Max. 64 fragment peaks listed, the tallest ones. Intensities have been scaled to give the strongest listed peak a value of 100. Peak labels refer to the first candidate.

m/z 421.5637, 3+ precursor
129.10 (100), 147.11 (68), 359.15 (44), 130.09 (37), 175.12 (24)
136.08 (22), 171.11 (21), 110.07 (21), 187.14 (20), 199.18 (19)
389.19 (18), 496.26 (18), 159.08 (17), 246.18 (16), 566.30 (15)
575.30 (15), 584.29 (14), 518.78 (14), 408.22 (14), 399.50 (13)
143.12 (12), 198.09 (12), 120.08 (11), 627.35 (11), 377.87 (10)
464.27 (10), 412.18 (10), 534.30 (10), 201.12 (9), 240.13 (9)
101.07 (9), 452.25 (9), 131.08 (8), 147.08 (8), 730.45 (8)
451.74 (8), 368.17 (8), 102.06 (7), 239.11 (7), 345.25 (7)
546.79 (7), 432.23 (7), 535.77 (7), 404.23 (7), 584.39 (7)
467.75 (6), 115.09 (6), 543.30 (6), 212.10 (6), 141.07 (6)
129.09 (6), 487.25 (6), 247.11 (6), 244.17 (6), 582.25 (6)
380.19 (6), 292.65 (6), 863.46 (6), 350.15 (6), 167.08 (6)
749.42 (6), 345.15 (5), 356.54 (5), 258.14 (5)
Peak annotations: 102.06 imm(E), 129.10 y1-H2O, 130.09 y1-NH3, 143.12 a2, 147.11 y1, 171.11 b2, 244.17 a3, 246.18 y2, 345.25 y3, 432.23 y7^2, 464.27 y9-CH4SO^2, 467.75 y8^2, 496.26 y9^2, 543.30 y11-CH4SO^2, 546.79 y10^2, 566.30 y11-H2O^2, 575.30 y11^2, 749.42 y6, 863.46 y7
Best match: LGTGANM(ox)EKVVK (99%)
Mods: oxidation on M7; Elemental formula: C53H95N15O18S; Intensity explained: 43%; Cleavages seen: 9 of 11; Protein's organism: Mus musculus; Order not fixed by the main ion series: M7-K9

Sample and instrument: The biological source of the sample is Mus musculus. Experimental condition: strain: NRAS-mutated mouse melanoma cells; material: cultured melanoma cells; medium: HAM F-12 with 10% fetal bovine serum; extract: anti-ARAF immunoprecipitation, on-bead tryptic digest. Peptides were produced with trypsin as the protease. Fragmentation: HCD; instrument: Q Exactive HF-X.